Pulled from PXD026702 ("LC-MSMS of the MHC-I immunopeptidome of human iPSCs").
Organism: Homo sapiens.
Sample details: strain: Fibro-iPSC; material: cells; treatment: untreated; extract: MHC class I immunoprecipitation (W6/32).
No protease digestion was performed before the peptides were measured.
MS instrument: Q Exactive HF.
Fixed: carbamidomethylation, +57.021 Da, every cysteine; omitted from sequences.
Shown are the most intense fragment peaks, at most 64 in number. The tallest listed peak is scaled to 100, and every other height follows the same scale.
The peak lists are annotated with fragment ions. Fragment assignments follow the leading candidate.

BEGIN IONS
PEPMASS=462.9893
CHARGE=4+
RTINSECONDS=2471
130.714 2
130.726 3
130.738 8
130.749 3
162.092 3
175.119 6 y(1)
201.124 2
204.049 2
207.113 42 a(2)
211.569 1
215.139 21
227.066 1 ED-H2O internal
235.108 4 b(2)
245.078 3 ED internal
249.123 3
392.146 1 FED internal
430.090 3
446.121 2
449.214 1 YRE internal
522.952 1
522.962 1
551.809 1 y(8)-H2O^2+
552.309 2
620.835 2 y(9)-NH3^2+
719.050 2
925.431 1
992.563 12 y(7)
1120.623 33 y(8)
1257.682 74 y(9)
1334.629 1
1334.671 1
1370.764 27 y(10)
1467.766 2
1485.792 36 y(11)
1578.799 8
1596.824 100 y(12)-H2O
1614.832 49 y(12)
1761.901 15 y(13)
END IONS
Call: SFEDIHQYREQIKR (prob. 0.99)
Theoretical neutral mass: 1847.9278 Da | Intensity explained: 85% | Bond coverage: 8 of 13 | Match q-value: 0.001 | Organism: Homo sapiens | Measured neutral mass: 1847.928 Da | Stretches of unproven order: Y8-K13